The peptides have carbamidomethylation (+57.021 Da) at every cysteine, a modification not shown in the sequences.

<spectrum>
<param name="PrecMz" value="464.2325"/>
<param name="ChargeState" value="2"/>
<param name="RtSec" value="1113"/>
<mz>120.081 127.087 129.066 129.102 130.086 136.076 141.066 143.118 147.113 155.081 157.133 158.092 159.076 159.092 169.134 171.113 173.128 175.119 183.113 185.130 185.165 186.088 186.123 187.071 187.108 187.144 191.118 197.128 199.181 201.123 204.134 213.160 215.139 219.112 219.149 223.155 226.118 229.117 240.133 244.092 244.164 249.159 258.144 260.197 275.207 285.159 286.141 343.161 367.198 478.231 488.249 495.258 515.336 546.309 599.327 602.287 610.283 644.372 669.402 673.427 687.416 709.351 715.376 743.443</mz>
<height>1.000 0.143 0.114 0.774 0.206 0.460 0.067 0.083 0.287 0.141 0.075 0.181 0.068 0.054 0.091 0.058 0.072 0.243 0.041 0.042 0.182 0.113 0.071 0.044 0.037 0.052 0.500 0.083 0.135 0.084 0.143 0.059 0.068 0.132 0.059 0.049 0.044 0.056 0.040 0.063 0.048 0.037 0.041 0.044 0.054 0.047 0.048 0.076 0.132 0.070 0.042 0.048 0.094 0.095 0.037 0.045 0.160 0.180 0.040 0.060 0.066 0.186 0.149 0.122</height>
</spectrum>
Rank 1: AFVDQYGK (0.99)
Modifications: none
Mass error: +0.7 ppm
Explained intensity: 53%
Bonds covered: 6 of 7
Precursor neutral mass: 926.450 Da
Stretches of unproven order: A1-F2
What each peak is:
- imm. F, 120.081
- y1-H2O, 129.102
- y1-NH3, 130.086
- imm. Y, 136.076
- y1, 147.113
- y2-H2O, 186.123
- y2-NH3, 187.108
- a2, 191.118
- y2, 204.134
- b2, 219.112
- int DQ, 244.092
- int VDQ, 343.161
- y3, 367.198
- y4-NH3, 478.231
- y4, 495.258
- y5, 610.283
- y6, 709.351

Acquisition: Taxon: Gallus gallus. Recorded for this sample: material: enrichment culture cell pellet from caecal digesta; treatment: 13C-labelled myo-inositol, 1 mM; dose: 1 mM; time: 8 hour incubation; medium: anaerobic minimal medium, 39 °C. Protease used: trypsin. These are HCD spectra acquired on Q Exactive HF.